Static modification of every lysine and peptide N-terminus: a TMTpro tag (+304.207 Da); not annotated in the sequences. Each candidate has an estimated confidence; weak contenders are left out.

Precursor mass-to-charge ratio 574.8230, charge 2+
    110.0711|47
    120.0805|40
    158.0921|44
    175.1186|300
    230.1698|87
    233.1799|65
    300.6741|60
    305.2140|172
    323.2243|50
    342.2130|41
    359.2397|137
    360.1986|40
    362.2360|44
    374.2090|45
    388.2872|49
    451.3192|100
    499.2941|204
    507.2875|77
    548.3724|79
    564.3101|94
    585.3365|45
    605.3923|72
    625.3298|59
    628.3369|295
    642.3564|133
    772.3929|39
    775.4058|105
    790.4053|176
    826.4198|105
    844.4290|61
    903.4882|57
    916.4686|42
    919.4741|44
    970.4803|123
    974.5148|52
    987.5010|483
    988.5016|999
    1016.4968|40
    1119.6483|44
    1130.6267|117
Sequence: W[Oxidation]GPELAR (highly likely)
PTMs: oxidation on W1
Formula: C46[13C]7H82N12[15N]2O14
Calculated mass: 1147.6310 Da
Explained intensity: 28%
Bonds covered: 5 of 6
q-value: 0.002
Peak assignments: 158.09 is y1-17; 175.12 is y1; 305.21 is cleaved tag; 342.21 is y3-17; 359.24 is y3; 507.29 is b1; 564.31 is b2; 585.34 is y5; 625.33 is y6-17; 642.36 is y6; 772.39 is b4-18; 790.41 is b4; 903.49 is b5

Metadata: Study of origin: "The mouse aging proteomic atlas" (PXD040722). Sample origin: Mus musculus. Recorded for this sample: strain: C57BL/6J; genotype: wild type; mixed in run: ages 6, 15, 24 and 30 months. The enzyme used for digestion was trypsin. The spectra were recorded on Orbitrap Fusion Lumos.